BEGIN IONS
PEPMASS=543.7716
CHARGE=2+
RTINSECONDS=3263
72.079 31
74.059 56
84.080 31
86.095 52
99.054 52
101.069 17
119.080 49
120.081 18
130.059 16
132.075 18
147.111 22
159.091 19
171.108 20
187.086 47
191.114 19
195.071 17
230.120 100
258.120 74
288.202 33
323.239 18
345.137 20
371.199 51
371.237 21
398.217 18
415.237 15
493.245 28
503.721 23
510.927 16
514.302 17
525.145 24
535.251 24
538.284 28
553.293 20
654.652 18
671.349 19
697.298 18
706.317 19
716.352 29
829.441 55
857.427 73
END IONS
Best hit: TQDAMFFVK [0.98]
Modifications: none | Chemical formula: C50H75N11O14S | Calculated mass: 1085.5216 Da | Error: +6.5 ppm | Intensity explained: 21% | Bonds covered: 4 of 8 | Source protein: Vacuolar protein sorting-associated protein 4 (L484_022368, W9QRN7) | Neutral mass: 1085.529 Da | Order not fixed by the main ion series: Q2-D3, M5-V8
Annotation:
- imm V, 72.079
- a1, 74.059
- imm K-17, 84.080
- imm Q, 101.069
- imm F, 120.081
- y1, 147.111
- b3, 345.137
- y8^2, 493.245
- precursor-17^2, 535.251
- y5, 671.349

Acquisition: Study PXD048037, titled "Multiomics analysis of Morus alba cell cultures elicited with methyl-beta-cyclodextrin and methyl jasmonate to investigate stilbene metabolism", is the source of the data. Species: Morus alba. Experimental condition: material: suspension culture cells; extract: total protein, phenol extraction, tryptic digest. Proteolytic enzyme: trypsin. Fragment spectra were generated by CID and measured on 6550 iFunnel Q-TOF LC/MS.